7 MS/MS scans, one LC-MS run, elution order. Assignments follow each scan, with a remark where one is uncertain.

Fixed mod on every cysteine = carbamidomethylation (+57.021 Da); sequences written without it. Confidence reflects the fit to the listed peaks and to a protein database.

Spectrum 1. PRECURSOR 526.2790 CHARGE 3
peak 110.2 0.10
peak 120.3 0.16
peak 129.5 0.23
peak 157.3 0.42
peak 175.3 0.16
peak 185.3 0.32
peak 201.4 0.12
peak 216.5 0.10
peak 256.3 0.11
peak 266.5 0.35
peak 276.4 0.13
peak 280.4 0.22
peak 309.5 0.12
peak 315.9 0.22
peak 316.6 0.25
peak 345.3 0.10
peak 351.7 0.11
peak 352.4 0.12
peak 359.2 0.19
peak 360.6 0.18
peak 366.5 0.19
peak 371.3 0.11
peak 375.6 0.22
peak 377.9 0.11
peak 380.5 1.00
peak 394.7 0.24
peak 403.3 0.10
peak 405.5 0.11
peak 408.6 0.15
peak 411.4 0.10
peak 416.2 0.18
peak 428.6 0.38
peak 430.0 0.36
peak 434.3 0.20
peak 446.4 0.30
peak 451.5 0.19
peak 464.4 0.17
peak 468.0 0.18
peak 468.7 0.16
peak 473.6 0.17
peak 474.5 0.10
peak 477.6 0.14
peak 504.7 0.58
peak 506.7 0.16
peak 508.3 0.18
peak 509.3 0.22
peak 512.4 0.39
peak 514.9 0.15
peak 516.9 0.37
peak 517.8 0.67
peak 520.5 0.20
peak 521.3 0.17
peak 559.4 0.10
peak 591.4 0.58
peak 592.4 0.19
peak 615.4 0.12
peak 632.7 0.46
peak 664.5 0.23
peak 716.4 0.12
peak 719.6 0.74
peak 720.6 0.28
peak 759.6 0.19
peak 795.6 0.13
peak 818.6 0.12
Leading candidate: HK[Carbamyl]HIAEVSQEVTR (confidence 85%)
Calculated mass: 1575.8118 Da | Precursor mass error: +2.2 ppm | Share of listed intensity explained: 34% | Protein's organism: Mus musculus
Fragment annotation:
peak 110.2 0.10 unassigned
peak 120.3 0.16 unassigned
peak 129.5 0.23 unassigned
peak 157.3 0.42 y1-H2O
peak 175.3 0.16 y1
peak 185.3 0.32 unassigned
peak 201.4 0.12 unassigned
peak 216.5 0.10 unassigned
peak 256.3 0.11 unassigned
peak 266.5 0.35 unassigned
peak 276.4 0.13 y2
peak 280.4 0.22 b4^2
peak 309.5 0.12 b2
peak 315.9 0.22 unassigned
peak 316.6 0.25 unassigned
peak 345.3 0.10 unassigned
peak 351.7 0.11 unassigned
peak 352.4 0.12 unassigned
peak 359.2 0.19 unassigned
peak 360.6 0.18 y6^2
peak 366.5 0.19 unassigned
peak 371.3 0.11 unassigned
peak 375.6 0.22 y3
peak 377.9 0.11 unassigned
peak 380.5 1.00 b6^2
peak 394.7 0.24 unassigned
peak 403.3 0.10 unassigned
peak 405.5 0.11 unassigned
peak 408.6 0.15 unassigned
peak 411.4 0.10 unassigned
peak 416.2 0.18 unassigned
peak 428.6 0.38 unassigned
peak 430.0 0.36 b7^2
peak 434.3 0.20 unassigned
peak 446.4 0.30 unassigned
peak 451.5 0.19 unassigned
peak 464.4 0.17 unassigned
peak 468.0 0.18 unassigned
peak 468.7 0.16 unassigned
peak 473.6 0.17 b8^2
peak 474.5 0.10 unassigned
peak 477.6 0.14 unassigned
peak 504.7 0.58 y4
peak 506.7 0.16 unassigned
peak 508.3 0.18 unassigned
peak 509.3 0.22 unassigned
peak 512.4 0.39 unassigned
peak 514.9 0.15 unassigned
peak 516.9 0.37 unassigned
peak 517.8 0.67 unassigned
peak 520.5 0.20 unassigned
peak 521.3 0.17 unassigned
peak 559.4 0.10 unassigned
peak 591.4 0.58 unassigned
peak 592.4 0.19 unassigned
peak 615.4 0.12 unassigned
peak 632.7 0.46 y5
peak 664.5 0.23 unassigned
peak 716.4 0.12 unassigned
peak 719.6 0.74 y6
peak 720.6 0.28 unassigned
peak 759.6 0.19 b6
peak 795.6 0.13 unassigned
peak 818.6 0.12 y7

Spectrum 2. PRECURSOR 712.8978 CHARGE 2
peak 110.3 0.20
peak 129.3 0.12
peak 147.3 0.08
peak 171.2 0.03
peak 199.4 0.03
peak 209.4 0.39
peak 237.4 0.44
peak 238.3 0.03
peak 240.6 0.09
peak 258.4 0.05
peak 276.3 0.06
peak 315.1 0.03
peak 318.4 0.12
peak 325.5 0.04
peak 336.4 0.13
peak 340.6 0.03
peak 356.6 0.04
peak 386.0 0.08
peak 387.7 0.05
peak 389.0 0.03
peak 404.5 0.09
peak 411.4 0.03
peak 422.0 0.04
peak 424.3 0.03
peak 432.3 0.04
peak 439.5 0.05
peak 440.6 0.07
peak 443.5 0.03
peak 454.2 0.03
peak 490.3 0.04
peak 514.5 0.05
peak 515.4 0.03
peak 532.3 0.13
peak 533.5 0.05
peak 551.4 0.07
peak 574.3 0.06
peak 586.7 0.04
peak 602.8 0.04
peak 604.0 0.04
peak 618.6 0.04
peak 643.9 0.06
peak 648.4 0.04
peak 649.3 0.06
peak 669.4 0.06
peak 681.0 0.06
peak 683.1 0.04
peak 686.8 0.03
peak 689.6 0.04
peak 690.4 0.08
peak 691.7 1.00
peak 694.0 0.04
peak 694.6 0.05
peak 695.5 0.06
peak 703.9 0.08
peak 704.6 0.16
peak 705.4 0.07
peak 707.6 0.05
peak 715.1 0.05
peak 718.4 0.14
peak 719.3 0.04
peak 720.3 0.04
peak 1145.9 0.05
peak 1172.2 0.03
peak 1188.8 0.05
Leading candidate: HVVK[Carbamyl]SISVQQEK (confidence 85%)
Calculated mass: 1423.7783 Da | Precursor mass error: +1.9 ppm | Share of listed intensity explained: 37% | Protein's organism: Mus musculus
Fragment annotation:
peak 110.3 0.20 unassigned
peak 129.3 0.12 y1-H2O
peak 147.3 0.08 y1
peak 171.2 0.03 unassigned
peak 199.4 0.03 unassigned
peak 209.4 0.39 a2
peak 237.4 0.44 b2
peak 238.3 0.03 unassigned
peak 240.6 0.09 unassigned
peak 258.4 0.05 unassigned
peak 276.3 0.06 y2
peak 315.1 0.03 unassigned
peak 318.4 0.12 b3-H2O
peak 325.5 0.04 unassigned
peak 336.4 0.13 b3
peak 340.6 0.03 unassigned
peak 356.6 0.04 unassigned
peak 386.0 0.08 unassigned
peak 387.7 0.05 unassigned
peak 389.0 0.03 unassigned
peak 404.5 0.09 y3
peak 411.4 0.03 unassigned
peak 422.0 0.04 unassigned
peak 424.3 0.03 unassigned
peak 432.3 0.04 unassigned
peak 439.5 0.05 unassigned
peak 440.6 0.07 unassigned
peak 443.5 0.03 unassigned
peak 454.2 0.03 unassigned
peak 490.3 0.04 b4-NH3
peak 514.5 0.05 y4-H2O
peak 515.4 0.03 unassigned
peak 532.3 0.13 y4
peak 533.5 0.05 unassigned
peak 551.4 0.07 unassigned
peak 574.3 0.06 unassigned
peak 586.7 0.04 unassigned
peak 602.8 0.04 unassigned
peak 604.0 0.04 unassigned
peak 618.6 0.04 unassigned
peak 643.9 0.06 unassigned
peak 648.4 0.04 unassigned
peak 649.3 0.06 unassigned
peak 669.4 0.06 unassigned
peak 681.0 0.06 unassigned
peak 683.1 0.04 unassigned
peak 686.8 0.03 unassigned
peak 689.6 0.04 b6-H2O
peak 690.4 0.08 b6-NH3
peak 691.7 1.00 unassigned
peak 694.0 0.04 unassigned
peak 694.6 0.05 unassigned
peak 695.5 0.06 unassigned
peak 703.9 0.08 unassigned
peak 704.6 0.16 unassigned
peak 705.4 0.07 unassigned
peak 707.6 0.05 b6
peak 715.1 0.05 unassigned
peak 718.4 0.14 y6
peak 719.3 0.04 y6+i
peak 720.3 0.04 unassigned
peak 1145.9 0.05 unassigned
peak 1172.2 0.03 unassigned
peak 1188.8 0.05 y10

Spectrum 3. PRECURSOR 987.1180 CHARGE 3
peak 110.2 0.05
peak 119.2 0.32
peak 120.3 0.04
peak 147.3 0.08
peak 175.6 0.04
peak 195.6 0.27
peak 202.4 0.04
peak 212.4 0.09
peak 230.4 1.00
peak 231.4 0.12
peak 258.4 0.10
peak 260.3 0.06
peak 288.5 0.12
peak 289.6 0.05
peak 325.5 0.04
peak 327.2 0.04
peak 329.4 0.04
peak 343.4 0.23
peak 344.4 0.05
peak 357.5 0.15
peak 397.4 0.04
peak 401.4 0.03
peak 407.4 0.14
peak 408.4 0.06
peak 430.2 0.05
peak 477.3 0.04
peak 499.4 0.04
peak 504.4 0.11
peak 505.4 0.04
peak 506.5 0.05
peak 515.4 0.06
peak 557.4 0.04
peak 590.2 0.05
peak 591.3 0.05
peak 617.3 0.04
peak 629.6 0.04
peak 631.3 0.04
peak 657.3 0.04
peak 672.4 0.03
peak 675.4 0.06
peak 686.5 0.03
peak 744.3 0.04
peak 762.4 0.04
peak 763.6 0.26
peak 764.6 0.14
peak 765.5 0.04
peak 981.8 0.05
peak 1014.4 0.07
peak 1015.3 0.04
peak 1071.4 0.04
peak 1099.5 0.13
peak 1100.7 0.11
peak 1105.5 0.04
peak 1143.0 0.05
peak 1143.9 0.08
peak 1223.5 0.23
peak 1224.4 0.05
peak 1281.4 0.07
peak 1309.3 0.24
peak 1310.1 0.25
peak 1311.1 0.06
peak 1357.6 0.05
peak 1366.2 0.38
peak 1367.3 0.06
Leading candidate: TQLGDCSGIGDPTHYGYSTGQ[Deamidated]PCVFIK (confidence 85%)
Calculated mass: 2958.3164 Da | Precursor mass error: +5.3 ppm | Share of listed intensity explained: 45% | Protein's organism: Mus musculus
Fragment annotation:
peak 110.2 0.05 imm(H)
peak 119.2 0.32 unassigned
peak 120.3 0.04 unassigned
peak 147.3 0.08 y1
peak 175.6 0.04 unassigned
peak 195.6 0.27 unassigned
peak 202.4 0.04 a2
peak 212.4 0.09 b2-H2O
peak 230.4 1.00 b2
peak 231.4 0.12 unassigned
peak 258.4 0.10 b5^2
peak 260.3 0.06 y2
peak 288.5 0.12 unassigned
peak 289.6 0.05 unassigned
peak 325.5 0.04 unassigned
peak 327.2 0.04 unassigned
peak 329.4 0.04 unassigned
peak 343.4 0.23 b3
peak 344.4 0.05 unassigned
peak 357.5 0.15 unassigned
peak 397.4 0.04 unassigned
peak 401.4 0.03 unassigned
peak 407.4 0.14 y3
peak 408.4 0.06 unassigned
peak 430.2 0.05 unassigned
peak 477.3 0.04 unassigned
peak 499.4 0.04 unassigned
peak 504.4 0.11 unassigned
peak 505.4 0.04 unassigned
peak 506.5 0.05 y4
peak 515.4 0.06 b5
peak 557.4 0.04 unassigned
peak 590.2 0.05 unassigned
peak 591.3 0.05 unassigned
peak 617.3 0.04 unassigned
peak 629.6 0.04 unassigned
peak 631.3 0.04 unassigned
peak 657.3 0.04 unassigned
peak 672.4 0.03 unassigned
peak 675.4 0.06 b6
peak 686.5 0.03 unassigned
peak 744.3 0.04 unassigned
peak 762.4 0.04 b7
peak 763.6 0.26 y6
peak 764.6 0.14 y6+i
peak 765.5 0.04 unassigned
peak 981.8 0.05 unassigned
peak 1014.4 0.07 unassigned
peak 1015.3 0.04 unassigned
peak 1071.4 0.04 y19^2
peak 1099.5 0.13 unassigned
peak 1100.7 0.11 unassigned
peak 1105.5 0.04 unassigned
peak 1143.0 0.05 unassigned
peak 1143.9 0.08 unassigned
peak 1223.5 0.23 y22^2
peak 1224.4 0.05 unassigned
peak 1281.4 0.07 unassigned
peak 1309.3 0.24 y24^2
peak 1310.1 0.25 unassigned
peak 1311.1 0.06 unassigned
peak 1357.6 0.05 unassigned
peak 1366.2 0.38 unassigned
peak 1367.3 0.06 unassigned

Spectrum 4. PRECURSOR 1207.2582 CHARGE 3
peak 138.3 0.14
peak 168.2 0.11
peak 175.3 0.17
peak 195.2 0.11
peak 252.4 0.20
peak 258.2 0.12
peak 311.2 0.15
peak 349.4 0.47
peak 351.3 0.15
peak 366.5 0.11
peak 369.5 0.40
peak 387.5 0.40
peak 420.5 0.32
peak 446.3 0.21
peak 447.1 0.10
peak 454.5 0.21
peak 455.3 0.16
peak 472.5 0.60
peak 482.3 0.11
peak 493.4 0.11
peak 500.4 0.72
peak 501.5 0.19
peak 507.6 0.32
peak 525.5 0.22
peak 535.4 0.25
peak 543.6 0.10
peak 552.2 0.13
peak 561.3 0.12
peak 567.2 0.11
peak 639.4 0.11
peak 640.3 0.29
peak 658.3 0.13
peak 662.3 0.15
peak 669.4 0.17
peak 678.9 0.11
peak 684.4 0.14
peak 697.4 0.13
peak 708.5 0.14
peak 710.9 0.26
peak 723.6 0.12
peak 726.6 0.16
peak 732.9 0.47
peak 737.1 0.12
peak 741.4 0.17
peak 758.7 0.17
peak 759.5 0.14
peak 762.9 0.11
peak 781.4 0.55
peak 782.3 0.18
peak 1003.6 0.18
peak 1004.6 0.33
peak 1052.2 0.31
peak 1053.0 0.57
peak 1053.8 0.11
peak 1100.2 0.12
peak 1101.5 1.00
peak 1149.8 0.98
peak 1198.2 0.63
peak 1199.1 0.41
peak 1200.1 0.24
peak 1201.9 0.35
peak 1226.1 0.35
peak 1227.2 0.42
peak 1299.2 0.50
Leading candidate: ELSGLPSGPSVGSGPPPPPPGPPPPPISTSSGSDDSASR selected as M+1 (confidence 35%)
Fragment annotation:
peak 138.3 0.14 unassigned
peak 168.2 0.11 unassigned
peak 175.3 0.17 y1
peak 195.2 0.11 unassigned
peak 252.4 0.20 unassigned
peak 258.2 0.12 unassigned
peak 311.2 0.15 unassigned
peak 349.4 0.47 unassigned
peak 351.3 0.15 unassigned
peak 366.5 0.11 unassigned
peak 369.5 0.40 y7^2
peak 387.5 0.40 b4
peak 420.5 0.32 y4
peak 446.3 0.21 unassigned
peak 447.1 0.10 unassigned
peak 454.5 0.21 unassigned
peak 455.3 0.16 unassigned
peak 472.5 0.60 unassigned
peak 482.3 0.11 unassigned
peak 493.4 0.11 unassigned
peak 500.4 0.72 b5
peak 501.5 0.19 b5+i
peak 507.6 0.32 unassigned
peak 525.5 0.22 unassigned
peak 535.4 0.25 y5
peak 543.6 0.10 unassigned
peak 552.2 0.13 unassigned
peak 561.3 0.12 unassigned
peak 567.2 0.11 unassigned
peak 639.4 0.11 unassigned
peak 640.3 0.29 unassigned
peak 658.3 0.13 unassigned
peak 662.3 0.15 unassigned
peak 669.4 0.17 unassigned
peak 678.9 0.11 unassigned
peak 684.4 0.14 b7
peak 697.4 0.13 unassigned
peak 708.5 0.14 unassigned
peak 710.9 0.26 unassigned
peak 723.6 0.12 unassigned
peak 726.6 0.16 unassigned
peak 732.9 0.47 unassigned
peak 737.1 0.12 unassigned
peak 741.4 0.17 b8
peak 758.7 0.17 unassigned
peak 759.5 0.14 unassigned
peak 762.9 0.11 unassigned
peak 781.4 0.55 y16^2
peak 782.3 0.18 unassigned
peak 1003.6 0.18 y21^2
peak 1004.6 0.33 unassigned
peak 1052.2 0.31 y22^2
peak 1053.0 0.57 unassigned
peak 1053.8 0.11 unassigned
peak 1100.2 0.12 unassigned
peak 1101.5 1.00 unassigned
peak 1149.8 0.98 unassigned
peak 1198.2 0.63 unassigned
peak 1199.1 0.41 unassigned
peak 1200.1 0.24 unassigned
peak 1201.9 0.35 unassigned
peak 1226.1 0.35 y26^2
peak 1227.2 0.42 unassigned
peak 1299.2 0.50 unassigned

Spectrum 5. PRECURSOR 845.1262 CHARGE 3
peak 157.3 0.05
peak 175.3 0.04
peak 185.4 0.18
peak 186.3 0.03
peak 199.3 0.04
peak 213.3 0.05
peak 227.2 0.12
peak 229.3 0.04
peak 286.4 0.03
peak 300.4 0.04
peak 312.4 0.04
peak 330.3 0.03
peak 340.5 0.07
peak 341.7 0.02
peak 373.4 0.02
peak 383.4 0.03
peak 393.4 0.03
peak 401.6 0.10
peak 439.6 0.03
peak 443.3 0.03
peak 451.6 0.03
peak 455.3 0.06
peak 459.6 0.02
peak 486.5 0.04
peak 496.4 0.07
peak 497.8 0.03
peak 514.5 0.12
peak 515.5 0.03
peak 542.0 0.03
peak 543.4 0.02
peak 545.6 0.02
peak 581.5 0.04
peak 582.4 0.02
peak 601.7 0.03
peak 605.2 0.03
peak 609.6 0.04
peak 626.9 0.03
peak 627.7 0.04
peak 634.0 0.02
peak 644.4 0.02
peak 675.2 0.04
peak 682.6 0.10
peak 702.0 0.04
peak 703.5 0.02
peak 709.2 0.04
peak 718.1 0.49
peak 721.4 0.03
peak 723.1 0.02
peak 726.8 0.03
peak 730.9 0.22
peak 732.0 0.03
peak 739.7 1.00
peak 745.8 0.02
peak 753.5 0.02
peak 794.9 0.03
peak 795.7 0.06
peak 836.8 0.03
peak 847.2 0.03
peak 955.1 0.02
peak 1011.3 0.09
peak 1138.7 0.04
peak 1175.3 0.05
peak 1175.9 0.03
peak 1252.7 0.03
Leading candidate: ALDTLIQSGPALSHLVSQTAAQVGR (confidence 70%)
Fragment annotation:
peak 157.3 0.05 unassigned
peak 175.3 0.04 y1
peak 185.4 0.18 b2
peak 186.3 0.03 unassigned
peak 199.3 0.04 unassigned
peak 213.3 0.05 unassigned
peak 227.2 0.12 unassigned
peak 229.3 0.04 unassigned
peak 286.4 0.03 unassigned
peak 300.4 0.04 b3
peak 312.4 0.04 unassigned
peak 330.3 0.03 unassigned
peak 340.5 0.07 unassigned
peak 341.7 0.02 unassigned
peak 373.4 0.02 unassigned
peak 383.4 0.03 b4-H2O
peak 393.4 0.03 unassigned
peak 401.6 0.10 b4
peak 439.6 0.03 unassigned
peak 443.3 0.03 unassigned
peak 451.6 0.03 unassigned
peak 455.3 0.06 unassigned
peak 459.6 0.02 unassigned
peak 486.5 0.04 unassigned
peak 496.4 0.07 b5-H2O
peak 497.8 0.03 unassigned
peak 514.5 0.12 b5
peak 515.5 0.03 b5+i
peak 542.0 0.03 unassigned
peak 543.4 0.02 unassigned
peak 545.6 0.02 unassigned
peak 581.5 0.04 unassigned
peak 582.4 0.02 unassigned
peak 601.7 0.03 y6
peak 605.2 0.03 unassigned
peak 609.6 0.04 b6-H2O
peak 626.9 0.03 unassigned
peak 627.7 0.04 b6
peak 634.0 0.02 y12^2
peak 644.4 0.02 unassigned
peak 675.2 0.04 unassigned
peak 682.6 0.10 unassigned
peak 702.0 0.04 unassigned
peak 703.5 0.02 unassigned
peak 709.2 0.04 unassigned
peak 718.1 0.49 unassigned
peak 721.4 0.03 unassigned
peak 723.1 0.02 unassigned
peak 726.8 0.03 unassigned
peak 730.9 0.22 unassigned
peak 732.0 0.03 unassigned
peak 739.7 1.00 y22-H2O^3
peak 745.8 0.02 unassigned
peak 753.5 0.02 unassigned
peak 794.9 0.03 unassigned
peak 795.7 0.06 unassigned
peak 836.8 0.03 unassigned
peak 847.2 0.03 unassigned
peak 955.1 0.02 unassigned
peak 1011.3 0.09 unassigned
peak 1138.7 0.04 unassigned
peak 1175.3 0.05 y23^2
peak 1175.9 0.03 unassigned
peak 1252.7 0.03 unassigned

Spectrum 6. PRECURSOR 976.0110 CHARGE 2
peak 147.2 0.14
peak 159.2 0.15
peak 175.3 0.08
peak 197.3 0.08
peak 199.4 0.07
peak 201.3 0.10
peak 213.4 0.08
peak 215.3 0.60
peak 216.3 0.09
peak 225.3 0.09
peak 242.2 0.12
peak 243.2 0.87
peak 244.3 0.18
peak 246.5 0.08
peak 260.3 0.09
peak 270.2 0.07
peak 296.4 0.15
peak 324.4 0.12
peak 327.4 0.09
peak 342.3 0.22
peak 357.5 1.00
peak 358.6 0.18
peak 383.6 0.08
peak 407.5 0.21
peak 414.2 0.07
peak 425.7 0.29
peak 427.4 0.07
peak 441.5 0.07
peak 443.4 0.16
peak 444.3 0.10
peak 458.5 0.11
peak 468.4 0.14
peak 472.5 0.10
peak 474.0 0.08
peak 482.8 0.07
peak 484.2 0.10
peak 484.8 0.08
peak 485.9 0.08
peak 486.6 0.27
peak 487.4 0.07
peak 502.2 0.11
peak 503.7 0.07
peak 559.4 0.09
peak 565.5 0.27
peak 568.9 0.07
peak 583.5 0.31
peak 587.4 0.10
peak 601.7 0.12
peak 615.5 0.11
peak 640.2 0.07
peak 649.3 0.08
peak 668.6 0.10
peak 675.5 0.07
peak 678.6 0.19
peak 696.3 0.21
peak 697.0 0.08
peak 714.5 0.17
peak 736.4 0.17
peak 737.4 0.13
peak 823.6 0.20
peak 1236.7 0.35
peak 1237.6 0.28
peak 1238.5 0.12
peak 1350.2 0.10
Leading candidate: ELVTGTLWN[Deamidated]LSSYEPLK (confidence 50%) or ELVTGTLWNLSSYEPLK selected as M+1 (confidence 45%)
Protein's organism: Mus musculus
Fragment annotation under the best match:
peak 147.2 0.14 y1
peak 159.2 0.15 imm(W)
peak 175.3 0.08 unassigned
peak 197.3 0.08 unassigned
peak 199.4 0.07 unassigned
peak 201.3 0.10 unassigned
peak 213.4 0.08 unassigned
peak 215.3 0.60 a2
peak 216.3 0.09 unassigned
peak 225.3 0.09 b2-H2O
peak 242.2 0.12 y2-H2O
peak 243.2 0.87 b2
peak 244.3 0.18 unassigned
peak 246.5 0.08 unassigned
peak 260.3 0.09 y2
peak 270.2 0.07 unassigned
peak 296.4 0.15 unassigned
peak 324.4 0.12 b3-H2O
peak 327.4 0.09 unassigned
peak 342.3 0.22 b3
peak 357.5 1.00 y3
peak 358.6 0.18 y3+i
peak 383.6 0.08 unassigned
peak 407.5 0.21 unassigned
peak 414.2 0.07 unassigned
peak 425.7 0.29 unassigned
peak 427.4 0.07 unassigned
peak 441.5 0.07 unassigned
peak 443.4 0.16 b4
peak 444.3 0.10 unassigned
peak 458.5 0.11 unassigned
peak 468.4 0.14 y4-H2O
peak 472.5 0.10 a5
peak 474.0 0.08 unassigned
peak 482.8 0.07 unassigned
peak 484.2 0.10 unassigned
peak 484.8 0.08 unassigned
peak 485.9 0.08 unassigned
peak 486.6 0.27 y4
peak 487.4 0.07 unassigned
peak 502.2 0.11 unassigned
peak 503.7 0.07 unassigned
peak 559.4 0.09 unassigned
peak 565.5 0.27 unassigned
peak 568.9 0.07 unassigned
peak 583.5 0.31 b6-H2O
peak 587.4 0.10 unassigned
peak 601.7 0.12 unassigned
peak 615.5 0.11 unassigned
peak 640.2 0.07 unassigned
peak 649.3 0.08 y5
peak 668.6 0.10 unassigned
peak 675.5 0.07 unassigned
peak 678.6 0.19 unassigned
peak 696.3 0.21 b7-H2O
peak 697.0 0.08 unassigned
peak 714.5 0.17 b7
peak 736.4 0.17 y6
peak 737.4 0.13 unassigned
peak 823.6 0.20 y7
peak 1236.7 0.35 unassigned
peak 1237.6 0.28 unassigned
peak 1238.5 0.12 unassigned
peak 1350.2 0.10 unassigned

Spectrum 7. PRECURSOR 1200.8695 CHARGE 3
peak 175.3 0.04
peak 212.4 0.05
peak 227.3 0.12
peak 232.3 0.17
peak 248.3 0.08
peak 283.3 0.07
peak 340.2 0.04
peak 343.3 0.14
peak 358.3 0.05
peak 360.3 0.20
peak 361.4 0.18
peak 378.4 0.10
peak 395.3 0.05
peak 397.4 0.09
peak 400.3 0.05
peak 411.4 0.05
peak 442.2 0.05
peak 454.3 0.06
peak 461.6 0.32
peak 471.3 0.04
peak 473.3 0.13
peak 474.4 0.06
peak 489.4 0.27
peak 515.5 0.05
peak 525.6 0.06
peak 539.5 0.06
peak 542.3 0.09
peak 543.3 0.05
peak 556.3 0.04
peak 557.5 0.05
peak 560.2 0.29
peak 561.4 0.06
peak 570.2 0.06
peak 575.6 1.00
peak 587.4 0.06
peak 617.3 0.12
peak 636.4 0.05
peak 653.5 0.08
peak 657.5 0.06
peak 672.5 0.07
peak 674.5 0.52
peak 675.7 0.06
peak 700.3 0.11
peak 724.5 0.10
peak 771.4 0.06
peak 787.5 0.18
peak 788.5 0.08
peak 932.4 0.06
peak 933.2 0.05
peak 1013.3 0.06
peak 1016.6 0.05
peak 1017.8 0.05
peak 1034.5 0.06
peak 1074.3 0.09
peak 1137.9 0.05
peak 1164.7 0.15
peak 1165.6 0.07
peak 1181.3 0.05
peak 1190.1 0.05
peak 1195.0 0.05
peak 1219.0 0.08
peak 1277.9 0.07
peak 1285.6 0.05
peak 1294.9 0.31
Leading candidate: CSLQAGPGQNPESQGGPAPEMDNLMDMLVNTQGR selected as M+1 (confidence 35%) or CSLQAGPGQNPESQ[Deamidated]GGPAPEMDNLMDMLVNTQGR (confidence 25%) or CSLQAGPGQNPESQGGPAPEMDN[Deamidated]LMDMLVNTQGR (confidence 10%)
Fragment annotation under the best match:
peak 175.3 0.04 y1
peak 212.4 0.05 unassigned
peak 227.3 0.12 unassigned
peak 232.3 0.17 y2
peak 248.3 0.08 b2
peak 283.3 0.07 unassigned
peak 340.2 0.04 unassigned
peak 343.3 0.14 b3-H2O or y3-NH3
peak 358.3 0.05 unassigned
peak 360.3 0.20 y3
peak 361.4 0.18 unassigned
peak 378.4 0.10 unassigned
peak 395.3 0.05 unassigned
peak 397.4 0.09 unassigned
peak 400.3 0.05 unassigned
peak 411.4 0.05 unassigned
peak 442.2 0.05 unassigned
peak 454.3 0.06 unassigned
peak 461.6 0.32 y4
peak 471.3 0.04 unassigned
peak 473.3 0.13 unassigned
peak 474.4 0.06 unassigned
peak 489.4 0.27 b4
peak 515.5 0.05 unassigned
peak 525.6 0.06 unassigned
peak 539.5 0.06 unassigned
peak 542.3 0.09 b5-H2O
peak 543.3 0.05 unassigned
peak 556.3 0.04 unassigned
peak 557.5 0.05 y5-H2O
peak 560.2 0.29 unassigned
peak 561.4 0.06 unassigned
peak 570.2 0.06 unassigned
peak 575.6 1.00 y5
peak 587.4 0.06 unassigned
peak 617.3 0.12 b6
peak 636.4 0.05 unassigned
peak 653.5 0.08 unassigned
peak 657.5 0.06 y6-NH3
peak 672.5 0.07 unassigned
peak 674.5 0.52 y6
peak 675.7 0.06 unassigned
peak 700.3 0.11 unassigned
peak 724.5 0.10 unassigned
peak 771.4 0.06 b8
peak 787.5 0.18 y7
peak 788.5 0.08 y7+i
peak 932.4 0.06 unassigned
peak 933.2 0.05 unassigned
peak 1013.3 0.06 unassigned
peak 1016.6 0.05 unassigned
peak 1017.8 0.05 unassigned
peak 1034.5 0.06 unassigned
peak 1074.3 0.09 unassigned
peak 1137.9 0.05 y21^2
peak 1164.7 0.15 y10
peak 1165.6 0.07 y10+i
peak 1181.3 0.05 y22^2
peak 1190.1 0.05 unassigned
peak 1195.0 0.05 unassigned
peak 1219.0 0.08 unassigned
peak 1277.9 0.07 y11
peak 1285.6 0.05 unassigned
peak 1294.9 0.31 unassigned

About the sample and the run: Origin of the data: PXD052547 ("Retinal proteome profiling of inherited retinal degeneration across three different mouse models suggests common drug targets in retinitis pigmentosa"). In terms of species, the sample is from Mus musculus. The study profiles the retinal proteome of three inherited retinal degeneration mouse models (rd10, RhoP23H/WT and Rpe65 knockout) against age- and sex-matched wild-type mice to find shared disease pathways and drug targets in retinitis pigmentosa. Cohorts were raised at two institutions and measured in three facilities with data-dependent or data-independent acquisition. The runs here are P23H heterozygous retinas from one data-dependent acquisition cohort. Conditions of this sample: material: retina; genotype: RhoP23H/WT heterozygous; health: retinitis pigmentosa model (autosomal dominant). Protease used: trypsin. The fragmentation method was HCD, and the measurements were made on Orbitrap Fusion Lumos. Fragment masses are of low resolution, good to about 0.5 m/z.